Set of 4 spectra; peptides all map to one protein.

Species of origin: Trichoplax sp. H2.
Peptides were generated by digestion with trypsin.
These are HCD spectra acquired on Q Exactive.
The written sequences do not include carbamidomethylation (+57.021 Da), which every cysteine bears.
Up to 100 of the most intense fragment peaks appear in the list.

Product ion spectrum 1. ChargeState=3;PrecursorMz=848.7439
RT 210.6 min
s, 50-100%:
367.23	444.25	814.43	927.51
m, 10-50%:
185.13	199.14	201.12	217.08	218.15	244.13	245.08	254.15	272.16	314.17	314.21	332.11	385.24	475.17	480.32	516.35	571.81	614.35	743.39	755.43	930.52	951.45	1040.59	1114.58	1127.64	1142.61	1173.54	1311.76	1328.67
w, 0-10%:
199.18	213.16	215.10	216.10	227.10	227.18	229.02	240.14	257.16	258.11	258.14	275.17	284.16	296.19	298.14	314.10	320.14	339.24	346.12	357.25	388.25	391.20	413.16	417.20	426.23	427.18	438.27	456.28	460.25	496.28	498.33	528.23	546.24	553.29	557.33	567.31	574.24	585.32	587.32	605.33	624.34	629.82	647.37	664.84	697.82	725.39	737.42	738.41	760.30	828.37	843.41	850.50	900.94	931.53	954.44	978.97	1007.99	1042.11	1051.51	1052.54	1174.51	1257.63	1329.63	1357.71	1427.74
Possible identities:
1. VVDESITDEEVADPDGELDKLQK (0.99)
Fragment annotation: 275.17: y2; 388.25: y3; 516.35: y4; 930.52: y8; 1142.61: y10; 571.81: y10++; 1257.63: y11; 1328.67: y12; 664.84: y12++; 1427.74: y13; 843.41: y15++; 900.94: y16++; 951.45: y17++; 1007.99: y18++; 1051.51: y19++; 1173.54: y21++; 199.14: b2; 314.17: b3; 257.16: y2-H2O; 258.14: y2-NH3; 614.35: y5-NH3; 314.10: int(DES-H2O); 332.11: int(DES); 346.12: int(TDE); 417.20: int(SITD); 475.17: int(TDEE)

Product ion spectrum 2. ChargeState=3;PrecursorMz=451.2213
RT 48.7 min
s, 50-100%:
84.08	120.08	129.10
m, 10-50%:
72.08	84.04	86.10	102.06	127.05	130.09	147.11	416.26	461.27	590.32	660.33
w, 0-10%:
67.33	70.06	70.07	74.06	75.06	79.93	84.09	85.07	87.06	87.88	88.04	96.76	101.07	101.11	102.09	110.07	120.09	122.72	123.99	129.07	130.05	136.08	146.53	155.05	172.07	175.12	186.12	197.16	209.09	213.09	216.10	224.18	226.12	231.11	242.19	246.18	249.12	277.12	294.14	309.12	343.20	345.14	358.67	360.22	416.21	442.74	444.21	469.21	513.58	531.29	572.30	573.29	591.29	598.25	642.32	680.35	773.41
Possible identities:
1. GNKEGEFETNVK (0.99)
Fragment annotation: 147.11: y1; 74.06: y1++; 246.18: y2; 360.22: y3; 461.27: y4; 590.32: y5; 172.07: b2; 129.10: y1-H2O; 130.09: y1-NH3; 343.20: y3-NH3; 572.30: y5-H2O; 573.29: y5-NH3; 155.05: b2-NH3; 598.25: b6-NH3; 345.14: int(ETN); 444.21: int(KEGE); 72.08: immonium V; 84.04: immonium E-H2O; 84.08: immonium K-NH3; 87.06: immonium N; 101.11: immonium K; 102.06: immonium E; 120.08: immonium F
Apparently also in the isolation window: KIEDLGAR, 2+, precursor 451.26. Ions: 175.12: y1; 242.19: b2; 416.26: y4; 531.29: y5; 660.33: y6; 773.41: y7

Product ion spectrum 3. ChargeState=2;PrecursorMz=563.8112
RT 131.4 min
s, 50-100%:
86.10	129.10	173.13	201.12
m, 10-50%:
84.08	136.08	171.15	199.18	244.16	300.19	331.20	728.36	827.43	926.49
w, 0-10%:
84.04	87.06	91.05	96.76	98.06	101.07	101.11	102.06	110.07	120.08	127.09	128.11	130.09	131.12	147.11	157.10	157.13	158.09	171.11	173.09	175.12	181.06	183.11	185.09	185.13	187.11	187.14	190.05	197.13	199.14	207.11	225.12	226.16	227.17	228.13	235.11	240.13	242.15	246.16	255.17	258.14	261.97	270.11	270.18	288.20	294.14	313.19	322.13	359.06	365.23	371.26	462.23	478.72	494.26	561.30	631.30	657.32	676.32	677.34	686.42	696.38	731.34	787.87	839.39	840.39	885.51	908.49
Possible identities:
1. TVVVAYYSPK (0.99)
Fragment annotation: 147.11: y1; 244.16: y2; 331.20: y3; 494.26: y4; 657.32: y5; 728.36: y6; 827.43: y7; 926.49: y8; 201.12: b2; 300.19: b3; 129.10: y1-H2O; 130.09: y1-NH3; 226.16: y2-H2O; 313.19: y3-H2O; 908.49: y8-H2O; 183.11: b2-H2O; 173.13: a2; 157.10: int(SP-CO); 171.11: int(VA); 171.15: int(VV-CO); 185.09: int(SP); 199.14: int(VV); 207.11: int(AY-CO); 235.11: int(AY); 270.18: int(VVA); 84.08: immonium K-NH3; 101.11: immonium K; 136.08: immonium Y

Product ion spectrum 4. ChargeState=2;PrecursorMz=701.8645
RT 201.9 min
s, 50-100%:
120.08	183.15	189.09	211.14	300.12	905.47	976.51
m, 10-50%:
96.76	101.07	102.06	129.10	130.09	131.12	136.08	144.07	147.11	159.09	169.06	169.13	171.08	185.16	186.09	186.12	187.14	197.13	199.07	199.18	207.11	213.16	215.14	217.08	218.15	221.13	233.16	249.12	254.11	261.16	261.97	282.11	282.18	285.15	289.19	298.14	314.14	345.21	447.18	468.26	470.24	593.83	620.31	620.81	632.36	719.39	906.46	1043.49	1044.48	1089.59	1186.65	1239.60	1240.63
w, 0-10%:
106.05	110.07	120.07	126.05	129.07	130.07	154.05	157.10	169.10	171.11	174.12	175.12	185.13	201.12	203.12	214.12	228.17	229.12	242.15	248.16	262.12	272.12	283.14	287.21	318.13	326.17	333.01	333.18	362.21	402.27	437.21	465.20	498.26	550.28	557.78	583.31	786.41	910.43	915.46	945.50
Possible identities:
1. SEPLAWSTELAAK (0.99)
Fragment annotation: 147.11: y1; 218.15: y2; 289.19: y3; 402.27: y4; 632.36: y6; 719.39: y7; 905.47: y8; 976.51: y9; 1089.59: y10; 1186.65: y11; 593.83: y11++; 217.08: b2; 314.14: b3; 498.26: b5; 129.10: y1-H2O; 130.09: y1-NH3; 201.12: y2-NH3; 199.07: b2-H2O; 189.09: a2; 282.18: int(PLA); 468.26: int(PLAW); 102.06: immonium E; 159.09: immonium W
Apparently also in the isolation window: DTTFIVGQPVEETTLHGEK, 3+, precursor 701.02. Ions: 318.13: b3; 333.18: y3; 465.20: b4; 470.24: y4; 1043.49: y9

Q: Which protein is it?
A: SCP domain-containing protein (TRIADDRAFT_63799, B3RTD2, Trichoplax adhaerens).

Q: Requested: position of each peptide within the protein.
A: SEPLAWSTELAAK (257-269), GNKEGEFETNVK (372-383), VVDESITDEEVADPDGELDKLQK (384-406), TVVVAYYSPK (524-533).

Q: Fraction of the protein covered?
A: 58 of 550 amino acid residues (11%).